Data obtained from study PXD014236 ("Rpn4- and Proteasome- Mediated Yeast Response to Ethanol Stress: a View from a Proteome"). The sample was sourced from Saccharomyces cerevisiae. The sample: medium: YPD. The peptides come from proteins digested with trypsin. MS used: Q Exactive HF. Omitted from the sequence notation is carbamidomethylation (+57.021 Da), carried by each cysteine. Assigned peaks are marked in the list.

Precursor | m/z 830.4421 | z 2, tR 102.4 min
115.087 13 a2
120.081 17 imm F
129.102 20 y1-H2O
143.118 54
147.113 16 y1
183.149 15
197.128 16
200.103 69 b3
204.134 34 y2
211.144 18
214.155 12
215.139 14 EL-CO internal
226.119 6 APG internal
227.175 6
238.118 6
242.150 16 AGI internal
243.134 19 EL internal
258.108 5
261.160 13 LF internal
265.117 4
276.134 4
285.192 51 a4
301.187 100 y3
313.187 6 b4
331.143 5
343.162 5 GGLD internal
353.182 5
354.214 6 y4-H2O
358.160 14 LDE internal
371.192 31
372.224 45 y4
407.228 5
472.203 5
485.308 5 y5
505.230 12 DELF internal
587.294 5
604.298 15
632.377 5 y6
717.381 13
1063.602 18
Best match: AAGIMGGLDELFIAPGK
P(correct): 99%
Formula: C75H122N18O22S | Precursor mass error: -0.3 ppm | Explained intensity: 67% | Cleavages seen: 8 of 16 | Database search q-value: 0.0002 | Source protein: rRNA 2'-O-methyltransferase fibrillarin (NOP1, P15646) | Specificity: one end was not made by the enzyme